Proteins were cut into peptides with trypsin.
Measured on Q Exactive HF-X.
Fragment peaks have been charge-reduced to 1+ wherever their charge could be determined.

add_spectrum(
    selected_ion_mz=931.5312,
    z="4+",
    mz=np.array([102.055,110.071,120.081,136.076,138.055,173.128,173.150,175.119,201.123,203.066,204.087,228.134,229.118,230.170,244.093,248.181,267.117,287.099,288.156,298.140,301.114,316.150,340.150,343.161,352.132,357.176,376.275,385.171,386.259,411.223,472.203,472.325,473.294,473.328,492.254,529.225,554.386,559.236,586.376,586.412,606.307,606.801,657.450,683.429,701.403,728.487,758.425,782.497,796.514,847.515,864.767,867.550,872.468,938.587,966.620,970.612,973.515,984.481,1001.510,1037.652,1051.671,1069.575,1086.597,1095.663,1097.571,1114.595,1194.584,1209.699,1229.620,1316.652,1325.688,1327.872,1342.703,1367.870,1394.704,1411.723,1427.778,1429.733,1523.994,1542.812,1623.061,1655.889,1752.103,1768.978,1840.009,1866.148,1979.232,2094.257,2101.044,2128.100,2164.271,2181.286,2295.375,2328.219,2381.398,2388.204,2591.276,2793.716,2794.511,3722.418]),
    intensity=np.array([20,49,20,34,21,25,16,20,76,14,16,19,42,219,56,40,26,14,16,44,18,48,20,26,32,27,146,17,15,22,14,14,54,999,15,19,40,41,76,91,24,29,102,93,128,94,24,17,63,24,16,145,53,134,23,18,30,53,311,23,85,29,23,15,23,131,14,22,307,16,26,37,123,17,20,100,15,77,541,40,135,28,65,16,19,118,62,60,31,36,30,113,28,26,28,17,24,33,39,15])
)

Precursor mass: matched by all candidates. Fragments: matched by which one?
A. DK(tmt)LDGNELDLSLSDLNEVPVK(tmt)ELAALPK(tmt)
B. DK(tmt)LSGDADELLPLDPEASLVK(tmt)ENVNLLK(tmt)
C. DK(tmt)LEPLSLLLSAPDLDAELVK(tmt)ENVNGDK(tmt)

Select A (DK(tmt)LDGNELDLSLSDLNEVPVK(tmt)ELAALPK(tmt)).

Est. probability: 98%
Ions assigned: imm. E (102.055), internal LS-CO (173.128), internal LS (201.123), internal SD (203.066), internal LN (228.134), internal LD (229.118), intact tag (230.170), internal NE (244.093), internal DGN (287.099), internal SLS (288.156), internal DLS-H2O (298.140), internal GNE (301.114), internal DLS (316.150), internal DLN (343.161), internal NEL (357.176), y1 (376.275), internal NELD (472.203), b2 (473.294), y2 (473.328), b7-H2O++ (492.254), internal PVK(tmt) (554.386), b3 (586.376), y3 (586.412), b9-H2O++ (606.307), b9-NH3++ (606.801), y4 (657.450), internal PVK(tmt)E (683.429), b4 (701.403), y5 (728.487), b5 (758.425), internal PVK(tmt)EL (796.514), y12-H2O++ (867.550), b6 (872.468), y7 (970.612), a7 (973.515), b7-NH3 (984.481), b7 (1001.510), a8 (1086.597), b8-NH3 (1097.571), b8 (1114.595), b9 (1229.620), b10-NH3 (1325.688), y8 (1327.872), b10 (1342.703), b11-H2O (1411.723), b11 (1429.733), y10 (1523.994), b12 (1542.812), y11 (1623.061), y12 (1752.103), y13 (1866.148), y14 (1979.232), y15 (2094.257), b17 (2101.044), y16-NH3 (2164.271), y16 (2181.286), y18 (2381.398)